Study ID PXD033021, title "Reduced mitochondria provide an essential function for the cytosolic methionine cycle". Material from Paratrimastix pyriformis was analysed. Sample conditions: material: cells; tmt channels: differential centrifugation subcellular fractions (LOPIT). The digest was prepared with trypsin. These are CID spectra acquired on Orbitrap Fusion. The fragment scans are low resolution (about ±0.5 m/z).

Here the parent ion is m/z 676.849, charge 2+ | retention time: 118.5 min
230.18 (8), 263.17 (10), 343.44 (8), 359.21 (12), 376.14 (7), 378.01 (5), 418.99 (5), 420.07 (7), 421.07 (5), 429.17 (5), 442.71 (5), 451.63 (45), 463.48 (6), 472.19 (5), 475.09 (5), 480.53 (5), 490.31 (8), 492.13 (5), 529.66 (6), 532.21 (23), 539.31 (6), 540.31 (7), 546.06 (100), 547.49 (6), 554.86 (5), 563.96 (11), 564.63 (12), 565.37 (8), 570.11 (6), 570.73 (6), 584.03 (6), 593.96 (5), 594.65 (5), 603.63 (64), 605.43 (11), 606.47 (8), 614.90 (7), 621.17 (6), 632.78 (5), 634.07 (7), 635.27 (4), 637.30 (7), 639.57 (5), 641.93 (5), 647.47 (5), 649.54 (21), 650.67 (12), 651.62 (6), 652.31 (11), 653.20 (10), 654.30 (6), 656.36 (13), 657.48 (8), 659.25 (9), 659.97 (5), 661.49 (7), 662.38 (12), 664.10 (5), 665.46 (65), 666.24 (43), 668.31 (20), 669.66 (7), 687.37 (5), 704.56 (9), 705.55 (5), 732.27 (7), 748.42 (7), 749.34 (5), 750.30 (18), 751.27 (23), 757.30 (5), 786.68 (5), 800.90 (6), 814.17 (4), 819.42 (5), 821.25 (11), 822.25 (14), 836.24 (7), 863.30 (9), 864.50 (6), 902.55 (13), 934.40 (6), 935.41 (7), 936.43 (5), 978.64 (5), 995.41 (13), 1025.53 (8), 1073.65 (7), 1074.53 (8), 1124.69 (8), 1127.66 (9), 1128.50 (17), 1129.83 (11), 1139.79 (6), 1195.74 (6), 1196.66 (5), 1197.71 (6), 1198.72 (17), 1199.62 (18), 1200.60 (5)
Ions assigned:
  263.17 y2 +PF
  532.21 y4 +LR
  603.63 y5 +A
  863.30 y7 +ME
  359.21 b1 +[+229.1629]-E
  490.31 b2 +M
  621.17 b3 +M
  750.30 b4 +E
  821.25 b5 +A
  934.40 b6 +L
  546.06 b7(2+) +R
  472.19 b2-H2O
  864.50 y7 13C
Best candidate: [+229.1629]-EMMEALRPF
Estimated probability: 99%
Alternative assignments: none close
Elemental formula: C57[13C]4H98N13[15N]O16S2; Theoretical neutral mass: 1351.6831 Da; Share of listed intensity explained: 25%; Bond coverage: 7 of 8; From protein: Nucleolar MIF4G domain-containing protein 1 (PAPYR_12533, A0ABQ8U1R6); Neutral mass: 1351.683 Da; Order not shown by the fragments: P8-F9